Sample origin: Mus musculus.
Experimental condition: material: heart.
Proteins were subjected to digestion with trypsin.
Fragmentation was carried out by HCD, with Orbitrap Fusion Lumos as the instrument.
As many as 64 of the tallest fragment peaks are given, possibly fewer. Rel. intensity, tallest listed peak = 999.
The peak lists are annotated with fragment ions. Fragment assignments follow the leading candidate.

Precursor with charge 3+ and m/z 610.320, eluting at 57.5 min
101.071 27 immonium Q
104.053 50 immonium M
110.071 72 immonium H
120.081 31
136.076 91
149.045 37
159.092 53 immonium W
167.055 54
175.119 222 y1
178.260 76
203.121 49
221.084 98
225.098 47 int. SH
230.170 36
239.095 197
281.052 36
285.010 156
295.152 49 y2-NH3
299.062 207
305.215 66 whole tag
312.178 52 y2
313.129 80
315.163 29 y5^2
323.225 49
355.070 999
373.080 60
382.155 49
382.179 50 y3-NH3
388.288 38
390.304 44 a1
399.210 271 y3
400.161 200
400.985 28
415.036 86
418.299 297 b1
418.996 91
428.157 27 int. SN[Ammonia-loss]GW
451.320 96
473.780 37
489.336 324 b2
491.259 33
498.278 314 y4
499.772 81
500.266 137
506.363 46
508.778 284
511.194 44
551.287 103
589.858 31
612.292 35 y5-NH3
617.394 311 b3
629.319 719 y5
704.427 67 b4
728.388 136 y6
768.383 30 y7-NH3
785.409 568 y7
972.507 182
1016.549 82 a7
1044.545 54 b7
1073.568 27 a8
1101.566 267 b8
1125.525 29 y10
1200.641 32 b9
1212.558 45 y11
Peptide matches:
- [TMTpro]-LAQSN[Ammonia-loss]GWGVMVSHR - 0.70